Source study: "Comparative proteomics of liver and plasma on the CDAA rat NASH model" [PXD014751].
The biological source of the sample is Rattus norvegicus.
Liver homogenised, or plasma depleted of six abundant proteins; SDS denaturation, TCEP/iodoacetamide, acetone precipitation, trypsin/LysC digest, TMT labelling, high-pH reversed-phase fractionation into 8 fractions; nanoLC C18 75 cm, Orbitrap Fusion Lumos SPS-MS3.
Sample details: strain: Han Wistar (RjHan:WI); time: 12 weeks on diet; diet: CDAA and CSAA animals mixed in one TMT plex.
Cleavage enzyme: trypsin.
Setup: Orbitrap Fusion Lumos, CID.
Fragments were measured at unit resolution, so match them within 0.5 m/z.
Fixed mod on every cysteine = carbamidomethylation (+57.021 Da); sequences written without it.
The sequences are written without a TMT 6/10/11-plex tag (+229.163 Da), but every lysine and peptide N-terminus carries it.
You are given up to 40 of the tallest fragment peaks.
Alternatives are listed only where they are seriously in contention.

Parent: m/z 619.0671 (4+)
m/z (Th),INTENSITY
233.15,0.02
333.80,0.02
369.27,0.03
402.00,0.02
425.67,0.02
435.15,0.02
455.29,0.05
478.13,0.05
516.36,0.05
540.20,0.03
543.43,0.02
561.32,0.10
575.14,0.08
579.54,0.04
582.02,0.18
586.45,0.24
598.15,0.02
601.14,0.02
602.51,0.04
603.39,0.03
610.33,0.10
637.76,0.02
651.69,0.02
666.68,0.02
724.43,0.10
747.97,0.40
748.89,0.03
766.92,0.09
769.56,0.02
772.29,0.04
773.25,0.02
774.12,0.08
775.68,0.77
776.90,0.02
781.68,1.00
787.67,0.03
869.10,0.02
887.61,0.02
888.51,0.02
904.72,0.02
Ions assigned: 586.45 [y12(2+)], 869.10 [y17(2+)], 333.80 [b4(2+)], 369.27 [b5(2+)], 602.51 [b9(2+)], 774.12 [b12(2+)], 887.61 [b15(2+)], 724.43 [b19(3+)], 747.97 [b20(3+)], 781.68 [b21(3+)], 775.68 [b21-18(3+)]
Suggested sequence: VISHAISEHVEDAGVHSGDATL
Confidence: 99%
Next best: none in contention
Mods: only the fixed ones
Elemental formula: C103[13C]4H170N29[15N]O37
Calculated monoisotopic mass: 2472.2448 Da
Error: -2.2 ppm
Share of listed intensity explained: 70%
Cleavages seen: 9 of 21
Protein match: Carbamoyl-phosphate synthase [ammonia], mitochondrial (Cps1, P07756)
Residues: 1187-1208
Taxon: Rattus norvegicus
Neutral mass: 2472.239 Da
Specificity: one end was not made by the enzyme
Order taken from the database: V1-H4, I6-H9, E11-D12, A13-V15, H16-D19